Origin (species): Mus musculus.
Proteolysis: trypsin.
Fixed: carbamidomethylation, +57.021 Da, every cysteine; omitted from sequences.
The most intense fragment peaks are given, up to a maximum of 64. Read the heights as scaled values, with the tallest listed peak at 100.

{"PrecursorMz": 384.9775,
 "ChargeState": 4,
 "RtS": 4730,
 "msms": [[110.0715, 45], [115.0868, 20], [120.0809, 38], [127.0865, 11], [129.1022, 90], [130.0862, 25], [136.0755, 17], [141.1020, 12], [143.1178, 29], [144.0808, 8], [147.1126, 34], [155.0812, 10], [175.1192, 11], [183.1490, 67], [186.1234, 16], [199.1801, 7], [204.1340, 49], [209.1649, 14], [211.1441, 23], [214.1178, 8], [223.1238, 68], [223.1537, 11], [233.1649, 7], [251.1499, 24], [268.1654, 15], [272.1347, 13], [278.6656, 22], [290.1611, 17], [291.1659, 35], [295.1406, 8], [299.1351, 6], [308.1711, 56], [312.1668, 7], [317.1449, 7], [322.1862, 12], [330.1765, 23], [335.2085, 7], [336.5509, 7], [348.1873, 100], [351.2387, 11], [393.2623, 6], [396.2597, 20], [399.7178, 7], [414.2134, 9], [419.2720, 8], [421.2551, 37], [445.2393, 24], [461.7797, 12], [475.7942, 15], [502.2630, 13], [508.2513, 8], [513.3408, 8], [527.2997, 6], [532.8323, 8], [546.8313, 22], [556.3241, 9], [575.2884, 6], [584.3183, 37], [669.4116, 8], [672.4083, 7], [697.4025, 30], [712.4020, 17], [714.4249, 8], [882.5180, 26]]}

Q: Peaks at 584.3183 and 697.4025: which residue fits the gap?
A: That is a gap of 113.0842, so it matches leucine or isoleucine (L/I) (residue mass 113.0841).

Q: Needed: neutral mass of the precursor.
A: Taking the proton mass 1.00728 off the m/z and then multiplying by 4 gives 1535.881 Da.

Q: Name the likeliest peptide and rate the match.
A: GIHLYLKPLGPGSGK (confident)

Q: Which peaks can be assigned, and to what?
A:
147.1126  y1
204.1340  y2
291.1659  y3
348.1873  y4
445.2393  y5
223.1238  y5++
502.2630  y6
712.4020  y8
308.1711  b3
421.2551  b4
584.3183  b5
697.4025  b6
461.7797  b8++
546.8313  b10++
129.1022  y1-H2O
130.0862  y1-NH3
186.1234  y2-H2O
330.1765  y4-H2O
214.1178  y5-H2O++
290.1611  b3-H2O
143.1178  a2
393.2623  a4
556.3241  a5
669.4116  a6
127.0865  int GP-CO
155.0812  int GP
183.1490  int PL-CO
211.1441  int PL
223.1537  int IH-CO
251.1499  int IH
268.1654  int PLG
299.1351  int GPGS
396.2597  int KPLG
414.2134  int HLY
527.2997  int IHLY
110.0715  imm. H
136.0755  imm. Y

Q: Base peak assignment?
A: The identity of the m/z 348.1873 peak is y4: the last 4 residues (GSGK), charge 1+.

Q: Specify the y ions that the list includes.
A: y1, y2, y3, y4, y5, y6 and y8.

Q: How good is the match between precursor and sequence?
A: The computed m/z is 384.9779; the error is therefore -1.0 ppm.

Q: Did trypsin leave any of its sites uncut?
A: No.